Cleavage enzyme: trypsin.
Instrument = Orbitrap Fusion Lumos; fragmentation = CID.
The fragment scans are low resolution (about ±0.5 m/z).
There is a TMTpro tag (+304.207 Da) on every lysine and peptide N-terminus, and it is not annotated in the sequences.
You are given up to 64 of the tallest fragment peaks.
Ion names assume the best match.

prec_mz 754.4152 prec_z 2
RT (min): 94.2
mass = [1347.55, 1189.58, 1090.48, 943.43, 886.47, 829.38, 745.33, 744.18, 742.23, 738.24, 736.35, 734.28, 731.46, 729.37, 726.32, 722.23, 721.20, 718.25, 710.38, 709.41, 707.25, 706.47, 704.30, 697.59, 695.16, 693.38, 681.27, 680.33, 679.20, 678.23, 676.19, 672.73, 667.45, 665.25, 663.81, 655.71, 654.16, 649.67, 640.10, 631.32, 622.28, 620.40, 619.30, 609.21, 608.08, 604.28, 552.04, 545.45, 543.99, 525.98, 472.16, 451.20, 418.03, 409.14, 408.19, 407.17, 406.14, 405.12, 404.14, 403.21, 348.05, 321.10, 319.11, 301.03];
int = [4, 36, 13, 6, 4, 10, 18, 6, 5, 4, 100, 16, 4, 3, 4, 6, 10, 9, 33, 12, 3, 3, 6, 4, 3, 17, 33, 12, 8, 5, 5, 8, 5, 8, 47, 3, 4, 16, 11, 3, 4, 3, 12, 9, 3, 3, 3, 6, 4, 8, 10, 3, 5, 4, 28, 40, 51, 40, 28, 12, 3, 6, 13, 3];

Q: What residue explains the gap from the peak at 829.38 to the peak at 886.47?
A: The gap comes to 57.09. The residue that fits is glycine (G), residue mass 57.02.

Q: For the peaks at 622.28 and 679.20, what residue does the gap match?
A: Spacing 56.92 -> glycine (G), residue mass 57.02.

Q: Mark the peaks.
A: [(319.11, "y2"), (418.03, "y3"), (622.28, "y5"), (679.20, "y6"), (619.30, "b3"), (829.38, "b5"), (886.47, "b6"), (943.43, "b7"), (1090.48, "b8"), (1189.58, "b9"), (663.81, "b10²⁺"), (301.03, "y2-H2O"), (604.28, "y5-H2O"), (745.33, "precursor-H2O²⁺"), (620.40, "b3 13C")]

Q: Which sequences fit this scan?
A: SINPLGGFVHY - near certain

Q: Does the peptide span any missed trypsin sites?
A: None present.